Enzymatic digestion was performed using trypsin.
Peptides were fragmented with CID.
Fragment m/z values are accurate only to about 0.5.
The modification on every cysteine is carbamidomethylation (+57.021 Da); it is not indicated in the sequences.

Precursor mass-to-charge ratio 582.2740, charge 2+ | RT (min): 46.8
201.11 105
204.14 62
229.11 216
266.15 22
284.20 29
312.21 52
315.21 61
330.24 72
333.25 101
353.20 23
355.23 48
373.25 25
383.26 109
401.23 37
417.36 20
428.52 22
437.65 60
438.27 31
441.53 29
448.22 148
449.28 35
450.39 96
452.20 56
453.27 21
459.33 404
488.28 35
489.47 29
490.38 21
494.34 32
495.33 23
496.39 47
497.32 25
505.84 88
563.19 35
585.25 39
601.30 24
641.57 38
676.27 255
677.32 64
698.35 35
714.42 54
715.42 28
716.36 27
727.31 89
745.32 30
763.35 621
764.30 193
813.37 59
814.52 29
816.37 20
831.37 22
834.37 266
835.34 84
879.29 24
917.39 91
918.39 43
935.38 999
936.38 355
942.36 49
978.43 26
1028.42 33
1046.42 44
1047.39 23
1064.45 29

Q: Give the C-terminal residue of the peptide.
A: Lysine (K).

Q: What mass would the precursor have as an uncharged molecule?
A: Taking the proton mass 1.00728 off the m/z and then multiplying by 2 gives 1162.533 Da.

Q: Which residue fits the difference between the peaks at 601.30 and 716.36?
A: The residue matching the gap of 115.06 is aspartate (D), residue mass 115.03.

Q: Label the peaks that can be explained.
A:
ion	m/z
y2	204.14
y3	333.25
y4	448.22
y5	563.19
y6	676.27
y7	763.35
y8	834.37
y9	935.38
y10	1064.45
b2	229.11
b3	330.24
b4	401.23
b5	488.28
b6	601.30
b7	716.36
b8	831.37
y3-H2O	315.21
y7-H2O	745.32
y8-H2O	816.37
y9-H2O	917.39
y9-H2O++	459.33
y10-H2O	1046.42
b3-H2O	312.21
b4-H2O	383.26
b7-H2O	698.35
b8-H2O	813.37
b9-H2O	942.36
a2	201.11
a4	373.25
y4 isotope	449.28
y6 isotope	677.32
y7 isotope	764.30
b8-H2O isotope	814.52
y8 isotope	835.34
y9 isotope	936.38

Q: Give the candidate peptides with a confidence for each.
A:
  VETASLDDEGK	very high

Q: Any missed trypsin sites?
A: No site was missed.

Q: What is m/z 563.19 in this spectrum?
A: It is y5 at m/z 563.19: the last 5 residues (DDEGK), charge 1+.

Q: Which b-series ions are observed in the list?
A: b2, b3, b4, b5, b6, b7 and b8.

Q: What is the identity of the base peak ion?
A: It is y9 at m/z 935.38: the last 9 residues (TASLDDEGK), charge 1+.